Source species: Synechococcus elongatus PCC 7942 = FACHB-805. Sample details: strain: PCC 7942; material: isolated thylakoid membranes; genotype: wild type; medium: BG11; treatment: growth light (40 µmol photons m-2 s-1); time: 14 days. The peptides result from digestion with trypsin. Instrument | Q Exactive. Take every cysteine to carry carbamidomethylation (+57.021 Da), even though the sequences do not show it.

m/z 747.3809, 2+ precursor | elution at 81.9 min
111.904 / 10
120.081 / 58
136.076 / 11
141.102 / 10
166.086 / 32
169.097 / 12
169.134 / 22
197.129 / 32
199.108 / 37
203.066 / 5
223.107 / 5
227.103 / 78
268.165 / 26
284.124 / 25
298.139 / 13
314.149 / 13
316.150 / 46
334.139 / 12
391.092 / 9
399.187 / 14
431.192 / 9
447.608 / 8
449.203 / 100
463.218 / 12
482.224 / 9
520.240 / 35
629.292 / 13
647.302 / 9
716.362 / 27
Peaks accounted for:
m/z 120.081: Imm-F
m/z 141.102: int AP-CO
m/z 166.086: y1
m/z 169.097: int AP
m/z 169.134: int PV-CO
m/z 197.129: int PV
m/z 199.108: int PE-CO
m/z 203.066: b2
m/z 223.107: y2
m/z 227.103: int PE
m/z 268.165: int PVA
m/z 284.124: int PEG
m/z 298.139: b3-H2O
m/z 316.150: b3
m/z 334.139: y3-H2O
m/z 431.192: y4-H2O
m/z 449.203: y4
m/z 463.218: b4
m/z 520.240: y5
m/z 647.302: b6-H2O
m/z 716.362: y7
Match: SDLFTTIPVAPEGF
Probability correct: 99%
Modified residues: none | Molecular formula: C70H104N14O22 | Precursor error: +1.5 ppm | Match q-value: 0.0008 | Source protein: GTPase Era (era, Q31RX7) | Residues: 2-15 | Species: Synechococcus elongatus | Termini: one end was not made by the enzyme | Stretches of unproven order: S1-D2, T5-I7, P8-V9, P11-E12